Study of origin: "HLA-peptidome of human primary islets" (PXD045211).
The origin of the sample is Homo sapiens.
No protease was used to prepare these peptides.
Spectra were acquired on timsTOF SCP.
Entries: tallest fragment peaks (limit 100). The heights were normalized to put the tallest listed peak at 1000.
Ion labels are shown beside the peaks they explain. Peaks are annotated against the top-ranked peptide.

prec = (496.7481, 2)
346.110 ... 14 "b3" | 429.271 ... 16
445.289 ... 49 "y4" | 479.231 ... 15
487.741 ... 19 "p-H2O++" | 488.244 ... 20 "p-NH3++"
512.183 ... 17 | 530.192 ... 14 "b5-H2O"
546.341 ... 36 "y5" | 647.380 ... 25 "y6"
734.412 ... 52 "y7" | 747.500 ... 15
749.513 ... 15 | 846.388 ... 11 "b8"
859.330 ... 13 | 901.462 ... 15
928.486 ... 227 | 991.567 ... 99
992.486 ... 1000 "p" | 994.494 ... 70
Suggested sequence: (pyro)-QM(ox)STTARAK
How sure: 90%
Mods: cyclisation to pyroglutamate on the N-terminus and oxidation on M2
Cleavages seen: 5 of 8
Protein match: Junction plakoglobin (JUP, P14923)
Protein positions: 75-83
Species: Homo sapiens
Order not shown by the fragments: Q1-M2, A6-A8